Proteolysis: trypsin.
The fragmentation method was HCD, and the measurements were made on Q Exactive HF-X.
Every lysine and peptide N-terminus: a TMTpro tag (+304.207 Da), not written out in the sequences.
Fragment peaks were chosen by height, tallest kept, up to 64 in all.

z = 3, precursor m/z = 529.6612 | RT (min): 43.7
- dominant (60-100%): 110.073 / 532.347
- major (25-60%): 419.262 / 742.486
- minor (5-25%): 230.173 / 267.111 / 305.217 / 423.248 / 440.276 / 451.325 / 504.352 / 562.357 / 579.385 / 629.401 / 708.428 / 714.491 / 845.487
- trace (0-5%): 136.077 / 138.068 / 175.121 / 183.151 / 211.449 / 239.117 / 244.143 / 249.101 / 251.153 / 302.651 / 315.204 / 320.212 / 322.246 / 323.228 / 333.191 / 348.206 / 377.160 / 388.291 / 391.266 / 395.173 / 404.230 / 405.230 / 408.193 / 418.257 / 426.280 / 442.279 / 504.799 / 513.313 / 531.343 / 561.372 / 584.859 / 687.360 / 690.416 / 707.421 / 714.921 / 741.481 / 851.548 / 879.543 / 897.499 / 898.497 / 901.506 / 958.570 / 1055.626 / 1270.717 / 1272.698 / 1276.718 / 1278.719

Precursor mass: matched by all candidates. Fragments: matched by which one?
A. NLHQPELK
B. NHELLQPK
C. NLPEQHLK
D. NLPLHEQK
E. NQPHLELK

D
Matched b and y ions per candidate: 5 for A, 3 for B, 7 for C, 15 for D and 3 for E.

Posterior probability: 0.99
Ion assignments:
immonium H	110.073
internal HE-28	239.117
internal HE-18	249.101
internal LH	251.153
internal HE	267.111
intact tag	305.217
internal PLH	348.206
internal HEQ-18	377.160
a1	391.266
internal HEQ	395.173
b1	419.262
y4^2	423.248
b5^2	440.276
y1	451.325
a2	504.352
b6^2	504.799
b2	532.347
y2-18	561.372
y2-17	562.357
y2	579.385
y7^2	584.859
b3	629.401
y3-18	690.416
y3	708.428
a4	714.491
b4	742.486
y4	845.487
a5	851.548
b5	879.543
y5	958.570
y6	1055.626